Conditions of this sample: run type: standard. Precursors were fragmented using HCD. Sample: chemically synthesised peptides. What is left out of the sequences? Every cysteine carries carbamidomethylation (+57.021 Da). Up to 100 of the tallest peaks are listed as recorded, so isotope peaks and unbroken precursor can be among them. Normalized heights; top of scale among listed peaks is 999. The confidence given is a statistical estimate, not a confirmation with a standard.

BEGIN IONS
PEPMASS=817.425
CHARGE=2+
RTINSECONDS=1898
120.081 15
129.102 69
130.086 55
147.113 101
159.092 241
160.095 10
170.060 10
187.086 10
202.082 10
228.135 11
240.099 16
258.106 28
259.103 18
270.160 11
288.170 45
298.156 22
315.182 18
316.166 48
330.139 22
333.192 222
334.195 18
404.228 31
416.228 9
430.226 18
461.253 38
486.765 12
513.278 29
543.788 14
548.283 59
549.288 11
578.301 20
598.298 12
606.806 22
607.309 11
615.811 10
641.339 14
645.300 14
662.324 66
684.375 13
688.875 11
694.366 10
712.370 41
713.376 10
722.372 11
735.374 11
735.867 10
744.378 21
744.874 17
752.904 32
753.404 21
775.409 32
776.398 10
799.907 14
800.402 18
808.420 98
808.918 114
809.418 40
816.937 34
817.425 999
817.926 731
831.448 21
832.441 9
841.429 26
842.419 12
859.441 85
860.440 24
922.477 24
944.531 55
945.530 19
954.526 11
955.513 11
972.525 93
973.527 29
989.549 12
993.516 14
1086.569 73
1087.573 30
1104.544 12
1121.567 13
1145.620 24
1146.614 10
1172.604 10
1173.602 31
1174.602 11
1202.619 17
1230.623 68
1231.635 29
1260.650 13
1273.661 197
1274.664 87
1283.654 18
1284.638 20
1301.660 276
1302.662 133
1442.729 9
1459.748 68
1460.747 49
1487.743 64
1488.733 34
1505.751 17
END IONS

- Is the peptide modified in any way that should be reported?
  No modifications to list.

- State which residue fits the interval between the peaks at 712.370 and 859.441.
  The gap is 147.071, which matches phenylalanine (F), residue mass 147.068.

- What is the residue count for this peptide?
  The peptide is 14 residues long.

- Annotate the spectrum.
  147.113  y_1 +K
333.192  y_2 +W
404.228  y_3 +A
461.253  y_4 +G
548.283  y_5 +S
662.324  y_6 +N
775.409  y_7 +I
922.477  y_8 +F
993.516  y_9 +A
1121.567  y_10 +Q
688.875  y_12++ +VR
752.904  y_13++ +Q
258.106  b_2 +EQ
513.278  b_4 +VR
641.339  b_5 +Q
712.370  b_6 +A
859.441  b_7 +F
430.226  b_7++
972.525  b_8 +I
486.765  b_8++
1086.569  b_9 +N
543.788  b_9++
1173.602  b_10 +S
1230.623  b_11 +G
615.811  b_11++
1301.660  b_12 +A
1487.743  b_13 +W
744.378  b_13++
129.102  y_1-H2O
130.086  y_1-NH3
315.182  y_2-H2O
316.166  y_2-NH3
645.300  y_6-NH3
1104.544  y_10-NH3
1260.650  y_11-NH3
240.099  b_2-H2O
694.366  b_6-H2O
841.429  b_7-H2O
842.419  b_7-NH3
578.301  b_10-H2O++
606.806  b_11-H2O++
1283.654  b_12-H2O
1284.638  b_12-NH3
735.374  b_13-H2O++
735.867  b_13-NH3++
684.375  a_6
831.448  a_7
944.531  a_8
1273.661  a_12
1459.748  a_13
808.420  parent-H2O++
808.918  parent-NH3++
817.425  parent++
202.082  internal NS
228.135  internal QV
259.103  internal NSG
330.139  internal NSGA
120.081  imm(F)
159.092  imm(W)
160.095  imm(W) 13C
334.195  y_2 13C
549.288  y_5 13C
607.309  b_11-H2O++ 13C
713.376  b_6 13C
744.874  b_13++ 13C
753.404  y_13++ 13C
809.418  parent-NH3++ 13C
817.926  parent++ 13C
860.440  b_7 13C
945.530  a_8 13C
973.527  b_8 13C
1087.573  b_9 13C
1174.602  b_10 13C
1231.635  b_11 13C
1274.664  a_12 13C
1302.662  b_12 13C
1460.747  a_13 13C

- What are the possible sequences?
  1. EQVRQAFINSGAWK - very strong, 99%

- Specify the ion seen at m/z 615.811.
  What appears at m/z 615.811 is b_11++, namely the first 11 residues (EQVRQAFINSG), charge 2+.

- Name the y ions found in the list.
  y1, y2, y3, y4, y5, y6, y7, y8, y9, y10, y12 and y13.

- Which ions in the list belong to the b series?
  b2, b4, b5, b6, b7, b8, b9, b10, b11, b12 and b13.